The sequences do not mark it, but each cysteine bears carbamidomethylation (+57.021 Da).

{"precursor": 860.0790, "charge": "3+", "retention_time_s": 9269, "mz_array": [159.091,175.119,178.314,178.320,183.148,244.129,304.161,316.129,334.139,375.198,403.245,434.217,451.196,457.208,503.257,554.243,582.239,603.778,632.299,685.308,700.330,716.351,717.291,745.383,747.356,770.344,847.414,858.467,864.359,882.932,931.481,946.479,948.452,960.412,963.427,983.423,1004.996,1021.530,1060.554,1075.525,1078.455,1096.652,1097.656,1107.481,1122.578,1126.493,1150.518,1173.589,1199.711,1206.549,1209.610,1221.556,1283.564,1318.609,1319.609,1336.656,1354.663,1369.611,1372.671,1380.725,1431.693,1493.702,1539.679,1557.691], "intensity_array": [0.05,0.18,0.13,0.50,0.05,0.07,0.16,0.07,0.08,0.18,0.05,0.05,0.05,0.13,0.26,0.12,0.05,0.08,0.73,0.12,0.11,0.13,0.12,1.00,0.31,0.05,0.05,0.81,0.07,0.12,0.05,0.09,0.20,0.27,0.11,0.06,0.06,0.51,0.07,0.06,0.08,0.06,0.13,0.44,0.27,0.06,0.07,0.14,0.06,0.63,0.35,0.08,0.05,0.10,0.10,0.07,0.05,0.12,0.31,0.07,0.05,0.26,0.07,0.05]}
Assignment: KDPPFDMEFVYSTYLLEQAER
How sure: 99%
Molecular formula: C118H172N26O37S; Mass error: +2.1 ppm; Matched intensity: 65%; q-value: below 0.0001; Order not fixed by the main ion series: K1-D2, P3-D6, M7-E8
Labelled peaks: y1 = 175.12; b2 = 244.13; y2 = 304.16; y3 = 375.20; int DPPF = 457.21; y4 = 503.26; b9++ = 554.24; b10++ = 603.78; y5 = 632.30; b11++ = 685.31; b6 = 700.33; int PPFDME = 717.29; y6 = 745.38; b13-H2O++ = 770.34; y7 = 858.47; b8 = 960.41; y8 = 1021.53; b9 = 1107.48; y9 = 1122.58; b10 = 1206.55; y10 = 1209.61; y11-H2O = 1354.66; b11 = 1369.61; y11 = 1372.67; b13-H2O = 1539.68; b13 = 1557.69

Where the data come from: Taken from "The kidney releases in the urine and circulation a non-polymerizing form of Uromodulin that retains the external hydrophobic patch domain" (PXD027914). Proteins were subjected to digestion with trypsin. These are HCD spectra.